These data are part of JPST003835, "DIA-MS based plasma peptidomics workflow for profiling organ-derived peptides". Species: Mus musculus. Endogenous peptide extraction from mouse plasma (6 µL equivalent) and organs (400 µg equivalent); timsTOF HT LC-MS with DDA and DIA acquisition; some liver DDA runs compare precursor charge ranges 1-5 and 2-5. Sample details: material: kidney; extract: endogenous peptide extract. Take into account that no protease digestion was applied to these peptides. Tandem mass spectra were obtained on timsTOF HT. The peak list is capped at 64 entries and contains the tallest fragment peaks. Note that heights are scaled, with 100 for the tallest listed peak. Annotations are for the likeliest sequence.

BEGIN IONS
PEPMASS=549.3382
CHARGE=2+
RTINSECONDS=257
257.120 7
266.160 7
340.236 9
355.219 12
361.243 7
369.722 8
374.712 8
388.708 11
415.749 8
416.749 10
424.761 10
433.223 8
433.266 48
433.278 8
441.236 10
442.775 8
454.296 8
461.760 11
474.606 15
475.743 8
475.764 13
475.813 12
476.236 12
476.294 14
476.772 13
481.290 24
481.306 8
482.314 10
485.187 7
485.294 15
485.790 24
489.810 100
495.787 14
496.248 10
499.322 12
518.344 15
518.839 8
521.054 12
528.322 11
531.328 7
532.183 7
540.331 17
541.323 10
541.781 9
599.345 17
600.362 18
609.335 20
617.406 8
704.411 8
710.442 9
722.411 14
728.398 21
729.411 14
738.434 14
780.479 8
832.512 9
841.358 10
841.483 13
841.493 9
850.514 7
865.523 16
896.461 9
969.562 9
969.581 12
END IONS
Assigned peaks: {"y3": 361.243, "y5": 599.345, "y6": 728.398, "y7": 841.483, "y8": 969.581, "y8^2+": 485.294, "b4": 499.322, "b5": 600.362, "b7": 865.523, "b7^2+": 433.266, "b8^2+": 489.810, "y8-NH3^2+": 476.772, "b4-H2O": 481.306, "b7-NH3^2+": 424.761, "b8-NH3^2+": 481.290, "parent-H2O^2+": 540.331, "HK internal": 266.160, "ETHK internal": 496.248}
Call: KKIETHKLT (99%)
Modifications: none; Elemental formula: C49H88N14O14; Theoretical neutral mass: 1096.6604 Da; Mass error: +1.3 ppm; Intensity explained: 43%; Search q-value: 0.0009; Source protein: Microtubule-associated protein tau (Mapt, P10637); Protein positions: 661-669; Precursor neutral mass: 1096.662 Da; Order not shown by the fragments: none